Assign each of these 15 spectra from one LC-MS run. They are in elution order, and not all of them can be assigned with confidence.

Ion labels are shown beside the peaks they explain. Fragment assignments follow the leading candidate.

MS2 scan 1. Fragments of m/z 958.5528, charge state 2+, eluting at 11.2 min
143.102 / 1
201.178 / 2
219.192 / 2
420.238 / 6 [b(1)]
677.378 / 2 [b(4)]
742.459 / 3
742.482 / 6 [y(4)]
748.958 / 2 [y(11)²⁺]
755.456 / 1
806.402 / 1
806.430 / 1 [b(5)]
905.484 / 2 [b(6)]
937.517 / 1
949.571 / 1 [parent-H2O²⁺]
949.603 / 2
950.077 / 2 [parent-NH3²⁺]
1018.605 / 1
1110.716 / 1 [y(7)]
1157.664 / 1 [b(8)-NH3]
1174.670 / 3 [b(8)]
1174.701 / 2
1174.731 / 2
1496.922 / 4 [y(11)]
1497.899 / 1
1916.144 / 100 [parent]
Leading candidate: (itraq8)-DGTVEVLRPPPK(itraq8)
Estimated confidence: 90%
Close rivals: none in contention

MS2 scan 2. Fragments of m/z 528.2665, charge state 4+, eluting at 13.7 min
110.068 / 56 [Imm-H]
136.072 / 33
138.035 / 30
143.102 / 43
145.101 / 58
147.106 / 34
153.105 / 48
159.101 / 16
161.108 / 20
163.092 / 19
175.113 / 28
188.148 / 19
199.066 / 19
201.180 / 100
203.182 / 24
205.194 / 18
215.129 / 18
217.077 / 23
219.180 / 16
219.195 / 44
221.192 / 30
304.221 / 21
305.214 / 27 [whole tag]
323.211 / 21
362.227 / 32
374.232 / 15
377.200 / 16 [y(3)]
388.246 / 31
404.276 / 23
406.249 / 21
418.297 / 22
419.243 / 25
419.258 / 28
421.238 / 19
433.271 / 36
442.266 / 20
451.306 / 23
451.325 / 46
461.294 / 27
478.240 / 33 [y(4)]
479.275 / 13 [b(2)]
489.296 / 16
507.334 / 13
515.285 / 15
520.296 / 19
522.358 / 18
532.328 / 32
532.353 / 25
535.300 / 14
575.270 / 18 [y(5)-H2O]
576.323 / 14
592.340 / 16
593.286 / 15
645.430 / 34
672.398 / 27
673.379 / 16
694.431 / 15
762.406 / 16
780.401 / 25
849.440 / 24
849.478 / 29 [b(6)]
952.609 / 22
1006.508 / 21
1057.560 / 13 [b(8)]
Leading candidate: (itraq8)-SSLAADHAAAGNFDTAMR
Estimated confidence: 90%
Close rivals: none in contention

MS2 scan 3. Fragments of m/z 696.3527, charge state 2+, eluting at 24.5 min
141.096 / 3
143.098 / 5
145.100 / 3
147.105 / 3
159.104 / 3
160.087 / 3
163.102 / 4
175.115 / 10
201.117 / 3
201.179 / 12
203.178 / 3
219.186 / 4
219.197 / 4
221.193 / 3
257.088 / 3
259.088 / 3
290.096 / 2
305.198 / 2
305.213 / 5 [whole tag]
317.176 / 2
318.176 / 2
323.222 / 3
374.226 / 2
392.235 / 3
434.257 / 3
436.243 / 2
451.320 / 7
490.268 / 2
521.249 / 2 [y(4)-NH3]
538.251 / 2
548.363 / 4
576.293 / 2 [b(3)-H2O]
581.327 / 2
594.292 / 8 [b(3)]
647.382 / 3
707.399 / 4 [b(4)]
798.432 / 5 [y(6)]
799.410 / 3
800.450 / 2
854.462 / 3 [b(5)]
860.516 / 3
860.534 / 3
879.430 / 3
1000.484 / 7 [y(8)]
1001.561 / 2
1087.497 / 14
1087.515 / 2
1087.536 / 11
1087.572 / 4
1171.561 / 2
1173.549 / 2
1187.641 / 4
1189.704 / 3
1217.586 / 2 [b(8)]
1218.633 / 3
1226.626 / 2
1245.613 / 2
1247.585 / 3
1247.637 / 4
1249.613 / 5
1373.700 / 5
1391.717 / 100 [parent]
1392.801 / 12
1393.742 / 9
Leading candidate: (itraq8)-SSDLFFTDR
Estimated confidence: 90%
Close rivals: none in contention

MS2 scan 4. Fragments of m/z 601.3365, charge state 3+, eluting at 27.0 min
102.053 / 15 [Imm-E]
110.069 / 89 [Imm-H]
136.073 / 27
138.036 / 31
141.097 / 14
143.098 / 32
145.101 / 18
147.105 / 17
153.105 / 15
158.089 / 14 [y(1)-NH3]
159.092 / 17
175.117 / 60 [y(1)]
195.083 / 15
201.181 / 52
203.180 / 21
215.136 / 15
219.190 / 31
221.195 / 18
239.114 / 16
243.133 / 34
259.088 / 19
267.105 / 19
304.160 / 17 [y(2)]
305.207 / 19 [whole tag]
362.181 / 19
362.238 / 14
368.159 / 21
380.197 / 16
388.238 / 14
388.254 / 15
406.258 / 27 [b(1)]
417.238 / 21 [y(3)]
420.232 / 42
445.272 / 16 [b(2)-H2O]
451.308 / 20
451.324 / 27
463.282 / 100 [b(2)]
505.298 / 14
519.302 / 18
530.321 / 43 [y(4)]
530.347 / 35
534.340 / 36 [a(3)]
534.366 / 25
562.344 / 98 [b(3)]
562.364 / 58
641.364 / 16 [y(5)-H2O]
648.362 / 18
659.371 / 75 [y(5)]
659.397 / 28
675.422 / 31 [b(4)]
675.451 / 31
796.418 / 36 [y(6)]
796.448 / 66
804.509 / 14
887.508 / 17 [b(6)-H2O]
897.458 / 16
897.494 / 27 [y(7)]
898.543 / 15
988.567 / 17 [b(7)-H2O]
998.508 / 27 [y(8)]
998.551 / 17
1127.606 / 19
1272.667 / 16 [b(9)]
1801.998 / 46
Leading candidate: (itraq8)-TGVLETTHEILER
Estimated confidence: 99%
Close rivals: none in contention

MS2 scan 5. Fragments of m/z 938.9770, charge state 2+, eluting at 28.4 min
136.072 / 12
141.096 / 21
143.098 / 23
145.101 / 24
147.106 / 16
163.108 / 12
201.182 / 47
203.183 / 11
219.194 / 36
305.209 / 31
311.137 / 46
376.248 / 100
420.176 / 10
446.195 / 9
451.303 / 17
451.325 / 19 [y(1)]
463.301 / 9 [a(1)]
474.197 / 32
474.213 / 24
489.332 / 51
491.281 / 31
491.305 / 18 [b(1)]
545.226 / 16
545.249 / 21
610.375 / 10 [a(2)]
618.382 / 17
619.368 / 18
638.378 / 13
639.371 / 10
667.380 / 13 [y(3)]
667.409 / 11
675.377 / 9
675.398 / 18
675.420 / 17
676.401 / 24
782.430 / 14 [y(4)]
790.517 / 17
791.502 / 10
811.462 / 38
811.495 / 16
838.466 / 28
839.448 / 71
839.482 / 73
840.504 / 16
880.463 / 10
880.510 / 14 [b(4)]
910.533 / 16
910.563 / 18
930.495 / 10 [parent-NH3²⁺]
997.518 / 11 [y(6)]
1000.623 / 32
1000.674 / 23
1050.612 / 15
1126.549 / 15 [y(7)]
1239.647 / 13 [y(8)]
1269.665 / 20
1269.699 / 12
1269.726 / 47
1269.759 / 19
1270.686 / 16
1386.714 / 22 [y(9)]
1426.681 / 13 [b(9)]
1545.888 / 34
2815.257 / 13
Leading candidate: (itraq8)-WFLETNDSEK(itraq8)
Estimated confidence: 90%
Close rivals: none in contention

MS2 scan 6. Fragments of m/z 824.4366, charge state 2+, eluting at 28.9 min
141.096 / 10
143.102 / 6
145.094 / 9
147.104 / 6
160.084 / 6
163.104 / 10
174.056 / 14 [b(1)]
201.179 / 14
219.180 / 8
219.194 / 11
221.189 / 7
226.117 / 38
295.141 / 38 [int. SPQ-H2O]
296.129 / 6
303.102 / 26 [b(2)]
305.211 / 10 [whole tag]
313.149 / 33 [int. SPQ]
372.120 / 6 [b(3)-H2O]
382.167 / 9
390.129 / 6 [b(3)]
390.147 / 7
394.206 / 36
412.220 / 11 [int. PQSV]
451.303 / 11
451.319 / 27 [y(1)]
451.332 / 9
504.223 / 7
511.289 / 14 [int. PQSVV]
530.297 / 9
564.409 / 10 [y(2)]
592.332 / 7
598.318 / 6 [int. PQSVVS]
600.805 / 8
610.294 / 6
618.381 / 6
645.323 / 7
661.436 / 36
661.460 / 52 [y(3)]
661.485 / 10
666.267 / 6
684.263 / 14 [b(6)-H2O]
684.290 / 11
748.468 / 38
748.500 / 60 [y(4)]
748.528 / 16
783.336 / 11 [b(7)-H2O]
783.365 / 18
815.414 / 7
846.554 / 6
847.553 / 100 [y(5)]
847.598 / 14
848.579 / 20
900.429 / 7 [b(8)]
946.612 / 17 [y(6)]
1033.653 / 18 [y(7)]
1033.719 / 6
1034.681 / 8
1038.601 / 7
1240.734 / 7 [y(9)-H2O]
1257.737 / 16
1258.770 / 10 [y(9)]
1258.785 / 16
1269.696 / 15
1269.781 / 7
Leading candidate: (ac)-MESPQSVVSPLK(itraq8)
Estimated confidence: 99%
Close rivals: none in contention

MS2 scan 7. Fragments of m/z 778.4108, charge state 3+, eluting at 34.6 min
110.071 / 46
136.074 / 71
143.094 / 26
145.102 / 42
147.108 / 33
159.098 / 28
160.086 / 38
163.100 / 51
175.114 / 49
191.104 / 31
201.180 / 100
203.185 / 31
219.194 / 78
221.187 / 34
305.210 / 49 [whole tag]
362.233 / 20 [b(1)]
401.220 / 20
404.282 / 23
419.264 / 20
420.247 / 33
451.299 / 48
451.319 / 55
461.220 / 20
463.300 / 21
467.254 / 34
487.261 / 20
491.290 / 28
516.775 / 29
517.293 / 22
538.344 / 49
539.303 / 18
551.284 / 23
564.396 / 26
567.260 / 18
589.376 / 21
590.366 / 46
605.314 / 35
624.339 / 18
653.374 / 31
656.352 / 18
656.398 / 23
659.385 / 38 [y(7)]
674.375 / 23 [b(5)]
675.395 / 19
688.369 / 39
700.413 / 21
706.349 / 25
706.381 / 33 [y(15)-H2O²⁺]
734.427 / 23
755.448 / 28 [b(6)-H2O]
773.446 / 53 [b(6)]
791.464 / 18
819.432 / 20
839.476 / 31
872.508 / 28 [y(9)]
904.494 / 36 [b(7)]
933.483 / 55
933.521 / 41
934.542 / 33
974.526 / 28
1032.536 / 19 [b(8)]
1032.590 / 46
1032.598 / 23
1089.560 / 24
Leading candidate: (itraq8)-GGPASVMQSAAVTNVSAGLVGR
Estimated confidence: 90%
Close rivals: none in contention

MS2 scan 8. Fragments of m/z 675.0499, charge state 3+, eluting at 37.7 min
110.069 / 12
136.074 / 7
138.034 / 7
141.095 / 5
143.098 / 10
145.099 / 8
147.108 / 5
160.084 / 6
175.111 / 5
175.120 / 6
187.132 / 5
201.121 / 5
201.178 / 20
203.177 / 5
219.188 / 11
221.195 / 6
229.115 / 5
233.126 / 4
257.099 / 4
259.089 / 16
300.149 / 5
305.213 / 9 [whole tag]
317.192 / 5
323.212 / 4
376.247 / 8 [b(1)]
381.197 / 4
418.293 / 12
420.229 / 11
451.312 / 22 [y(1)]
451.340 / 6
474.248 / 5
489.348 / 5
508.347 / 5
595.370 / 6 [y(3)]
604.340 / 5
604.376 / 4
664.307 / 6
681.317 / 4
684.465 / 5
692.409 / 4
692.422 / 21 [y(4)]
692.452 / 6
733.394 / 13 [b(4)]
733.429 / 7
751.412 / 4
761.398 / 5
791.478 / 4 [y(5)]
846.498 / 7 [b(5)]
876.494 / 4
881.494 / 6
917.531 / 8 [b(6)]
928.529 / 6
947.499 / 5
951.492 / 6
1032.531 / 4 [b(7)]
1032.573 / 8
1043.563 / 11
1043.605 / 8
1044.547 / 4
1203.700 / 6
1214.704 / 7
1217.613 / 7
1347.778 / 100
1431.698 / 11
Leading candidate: (itraq8)-ALDEIADISVPGSK(itraq8)
Estimated confidence: 99%
Close rivals: none in contention

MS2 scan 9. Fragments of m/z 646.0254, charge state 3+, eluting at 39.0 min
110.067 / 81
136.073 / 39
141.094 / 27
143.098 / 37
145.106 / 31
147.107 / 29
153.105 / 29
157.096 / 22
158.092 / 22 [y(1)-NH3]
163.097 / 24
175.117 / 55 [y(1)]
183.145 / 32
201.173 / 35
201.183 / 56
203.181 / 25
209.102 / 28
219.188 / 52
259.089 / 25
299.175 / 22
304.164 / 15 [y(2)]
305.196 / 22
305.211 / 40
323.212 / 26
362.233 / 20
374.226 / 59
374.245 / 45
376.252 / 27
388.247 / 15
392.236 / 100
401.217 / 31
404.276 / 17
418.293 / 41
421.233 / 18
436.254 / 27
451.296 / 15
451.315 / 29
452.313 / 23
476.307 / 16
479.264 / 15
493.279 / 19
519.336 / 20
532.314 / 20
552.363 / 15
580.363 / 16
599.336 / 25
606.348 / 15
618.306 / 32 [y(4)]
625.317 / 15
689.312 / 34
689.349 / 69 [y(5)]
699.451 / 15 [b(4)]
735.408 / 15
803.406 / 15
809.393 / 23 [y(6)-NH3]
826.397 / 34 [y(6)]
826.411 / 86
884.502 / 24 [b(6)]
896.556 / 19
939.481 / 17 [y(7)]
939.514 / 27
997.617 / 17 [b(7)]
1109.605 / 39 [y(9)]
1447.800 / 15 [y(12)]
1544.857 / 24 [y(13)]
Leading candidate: (itraq8)-SPPIQGLLHAWQER
Estimated confidence: 99%
Close rivals: none in contention

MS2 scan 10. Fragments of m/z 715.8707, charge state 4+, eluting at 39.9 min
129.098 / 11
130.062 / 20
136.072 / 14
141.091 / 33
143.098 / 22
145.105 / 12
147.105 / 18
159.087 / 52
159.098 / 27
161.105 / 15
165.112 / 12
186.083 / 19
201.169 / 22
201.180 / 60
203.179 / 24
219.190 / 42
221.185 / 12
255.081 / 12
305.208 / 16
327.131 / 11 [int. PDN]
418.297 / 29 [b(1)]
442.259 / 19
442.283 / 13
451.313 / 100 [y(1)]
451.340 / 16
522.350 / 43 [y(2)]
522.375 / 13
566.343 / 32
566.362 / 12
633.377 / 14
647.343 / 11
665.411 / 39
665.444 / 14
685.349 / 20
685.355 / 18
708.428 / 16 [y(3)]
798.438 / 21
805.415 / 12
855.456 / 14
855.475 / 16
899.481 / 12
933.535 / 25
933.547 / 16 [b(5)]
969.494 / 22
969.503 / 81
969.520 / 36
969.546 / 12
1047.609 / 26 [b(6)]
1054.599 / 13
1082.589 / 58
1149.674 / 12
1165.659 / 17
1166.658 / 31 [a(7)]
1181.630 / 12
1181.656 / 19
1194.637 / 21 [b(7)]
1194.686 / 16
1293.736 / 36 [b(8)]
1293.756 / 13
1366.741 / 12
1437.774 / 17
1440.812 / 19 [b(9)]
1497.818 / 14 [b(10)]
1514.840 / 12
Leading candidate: (itraq8)-IFRPDNFVFGQNGAGNNWAK(itraq8)
Estimated confidence: 99%
Close rivals: none in contention

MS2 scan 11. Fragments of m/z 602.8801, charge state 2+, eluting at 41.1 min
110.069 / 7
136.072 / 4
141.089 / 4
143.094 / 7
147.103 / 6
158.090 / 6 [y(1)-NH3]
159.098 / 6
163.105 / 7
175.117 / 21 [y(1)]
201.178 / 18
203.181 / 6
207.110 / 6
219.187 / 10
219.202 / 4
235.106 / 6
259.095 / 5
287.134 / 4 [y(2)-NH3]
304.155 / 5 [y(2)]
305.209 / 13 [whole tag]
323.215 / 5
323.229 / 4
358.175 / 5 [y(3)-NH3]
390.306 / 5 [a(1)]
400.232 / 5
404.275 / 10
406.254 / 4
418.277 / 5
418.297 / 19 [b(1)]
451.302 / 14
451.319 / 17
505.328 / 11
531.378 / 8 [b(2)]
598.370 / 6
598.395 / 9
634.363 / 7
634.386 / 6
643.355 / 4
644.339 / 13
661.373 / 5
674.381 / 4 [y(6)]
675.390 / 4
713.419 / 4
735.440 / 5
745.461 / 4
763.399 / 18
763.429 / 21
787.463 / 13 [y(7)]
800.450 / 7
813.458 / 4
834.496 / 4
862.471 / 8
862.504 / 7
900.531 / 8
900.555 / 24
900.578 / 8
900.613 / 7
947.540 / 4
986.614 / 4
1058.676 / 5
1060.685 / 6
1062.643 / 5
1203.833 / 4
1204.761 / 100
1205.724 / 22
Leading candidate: (itraq8)-LLSLVAER
Estimated confidence: 45%
Close rivals: (itraq8)-LLSIVAER (prob. 45%)

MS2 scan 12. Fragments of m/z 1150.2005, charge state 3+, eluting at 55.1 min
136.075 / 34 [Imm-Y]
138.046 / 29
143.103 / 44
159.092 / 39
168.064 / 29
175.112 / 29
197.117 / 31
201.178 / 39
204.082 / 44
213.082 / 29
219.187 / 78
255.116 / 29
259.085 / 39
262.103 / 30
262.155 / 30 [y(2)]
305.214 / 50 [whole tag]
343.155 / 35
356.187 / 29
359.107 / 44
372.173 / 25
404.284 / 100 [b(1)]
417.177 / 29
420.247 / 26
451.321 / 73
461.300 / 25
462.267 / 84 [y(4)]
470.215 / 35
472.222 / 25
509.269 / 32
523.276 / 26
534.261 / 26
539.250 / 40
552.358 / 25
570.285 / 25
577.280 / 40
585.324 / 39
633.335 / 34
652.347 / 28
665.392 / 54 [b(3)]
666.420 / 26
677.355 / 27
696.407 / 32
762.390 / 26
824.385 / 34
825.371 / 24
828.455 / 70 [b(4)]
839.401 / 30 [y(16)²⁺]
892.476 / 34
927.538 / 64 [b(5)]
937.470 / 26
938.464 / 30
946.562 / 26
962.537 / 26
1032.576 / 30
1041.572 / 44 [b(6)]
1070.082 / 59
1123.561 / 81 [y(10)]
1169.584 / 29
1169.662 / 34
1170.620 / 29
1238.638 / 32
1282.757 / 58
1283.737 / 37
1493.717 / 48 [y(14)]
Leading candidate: (itraq8)-VFNYVNQLC(cam)ESLPSPSGESVISC(cam)DSLSR
Estimated confidence: 90%
Close rivals: none in contention

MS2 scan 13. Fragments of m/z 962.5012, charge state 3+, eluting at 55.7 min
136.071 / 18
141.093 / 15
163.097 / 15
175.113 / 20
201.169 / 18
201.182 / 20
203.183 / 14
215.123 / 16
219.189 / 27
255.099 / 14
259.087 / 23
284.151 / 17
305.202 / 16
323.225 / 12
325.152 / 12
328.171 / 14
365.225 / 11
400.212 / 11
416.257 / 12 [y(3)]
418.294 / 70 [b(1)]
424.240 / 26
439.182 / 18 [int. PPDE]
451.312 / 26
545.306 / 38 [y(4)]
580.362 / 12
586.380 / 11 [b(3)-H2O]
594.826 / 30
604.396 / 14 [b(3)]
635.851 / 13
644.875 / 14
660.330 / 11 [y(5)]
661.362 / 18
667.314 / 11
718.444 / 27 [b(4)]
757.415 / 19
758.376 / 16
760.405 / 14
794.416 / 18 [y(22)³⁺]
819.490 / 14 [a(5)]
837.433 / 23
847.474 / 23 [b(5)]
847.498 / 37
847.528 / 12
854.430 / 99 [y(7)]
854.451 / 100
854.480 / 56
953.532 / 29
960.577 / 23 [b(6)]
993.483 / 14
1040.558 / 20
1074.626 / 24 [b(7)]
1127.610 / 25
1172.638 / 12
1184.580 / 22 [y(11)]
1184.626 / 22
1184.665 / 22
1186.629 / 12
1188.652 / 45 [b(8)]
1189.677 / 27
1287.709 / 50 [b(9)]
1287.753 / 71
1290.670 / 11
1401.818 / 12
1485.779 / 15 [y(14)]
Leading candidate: (itraq8)-ISVNELNNVLSTLGSSVPPDELQR
Estimated confidence: 99%
Close rivals: none in contention

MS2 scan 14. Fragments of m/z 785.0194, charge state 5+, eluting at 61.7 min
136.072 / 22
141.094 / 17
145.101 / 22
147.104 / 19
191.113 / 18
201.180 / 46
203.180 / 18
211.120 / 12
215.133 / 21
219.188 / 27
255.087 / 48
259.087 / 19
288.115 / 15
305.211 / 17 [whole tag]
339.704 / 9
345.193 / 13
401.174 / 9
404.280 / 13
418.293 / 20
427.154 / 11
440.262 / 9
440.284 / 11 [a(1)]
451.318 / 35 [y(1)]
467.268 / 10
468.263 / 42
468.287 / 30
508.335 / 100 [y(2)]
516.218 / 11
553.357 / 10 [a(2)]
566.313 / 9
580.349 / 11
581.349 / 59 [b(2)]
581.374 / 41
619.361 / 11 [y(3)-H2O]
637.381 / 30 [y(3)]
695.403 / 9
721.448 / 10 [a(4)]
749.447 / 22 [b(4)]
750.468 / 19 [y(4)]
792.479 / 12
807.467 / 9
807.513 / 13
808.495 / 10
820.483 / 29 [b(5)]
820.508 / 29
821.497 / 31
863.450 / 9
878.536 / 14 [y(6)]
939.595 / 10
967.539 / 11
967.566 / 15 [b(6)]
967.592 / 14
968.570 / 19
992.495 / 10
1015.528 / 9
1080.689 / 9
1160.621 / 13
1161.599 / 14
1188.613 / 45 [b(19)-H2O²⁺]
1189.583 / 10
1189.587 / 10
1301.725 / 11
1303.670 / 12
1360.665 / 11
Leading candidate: (itraq8)-YLPAAFLTGELDPVTSREEFLELFAGLEGK(itraq8)
Estimated confidence: 90%
Close rivals: none in contention

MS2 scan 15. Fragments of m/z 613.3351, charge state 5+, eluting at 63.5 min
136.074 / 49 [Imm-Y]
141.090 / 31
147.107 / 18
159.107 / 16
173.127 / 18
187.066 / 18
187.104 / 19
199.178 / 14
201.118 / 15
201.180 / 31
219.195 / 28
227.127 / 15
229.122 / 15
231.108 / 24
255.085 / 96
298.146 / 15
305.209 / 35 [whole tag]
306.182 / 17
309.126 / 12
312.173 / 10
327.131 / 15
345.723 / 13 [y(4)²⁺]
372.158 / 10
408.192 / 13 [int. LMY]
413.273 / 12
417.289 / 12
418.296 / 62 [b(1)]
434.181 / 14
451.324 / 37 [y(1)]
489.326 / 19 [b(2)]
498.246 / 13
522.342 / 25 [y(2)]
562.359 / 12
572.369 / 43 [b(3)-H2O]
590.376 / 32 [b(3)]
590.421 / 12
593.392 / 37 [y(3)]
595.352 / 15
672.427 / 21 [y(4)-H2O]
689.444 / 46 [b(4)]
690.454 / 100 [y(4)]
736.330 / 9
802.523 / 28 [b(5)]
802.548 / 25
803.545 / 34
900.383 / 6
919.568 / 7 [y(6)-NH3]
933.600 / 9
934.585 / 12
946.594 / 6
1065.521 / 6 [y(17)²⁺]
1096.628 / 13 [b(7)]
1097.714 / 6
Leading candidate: (itraq8)-IATVLMYLTDVEEGGETVFPAAK(itraq8)
Estimated confidence: 90%
Close rivals: none in contention

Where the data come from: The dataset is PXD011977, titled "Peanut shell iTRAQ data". The sample derives from Arachis hypogaea. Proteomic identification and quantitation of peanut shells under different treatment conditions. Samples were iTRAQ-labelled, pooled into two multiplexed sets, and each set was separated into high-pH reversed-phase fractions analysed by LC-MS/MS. Sample details: run type: fraction series; material: shell; extract: high-pH reversed-phase peptide fraction; itraq channels: mixed treatment conditions. Cleaved with trypsin. Measurements were performed with TripleTOF 5600 as the instrument.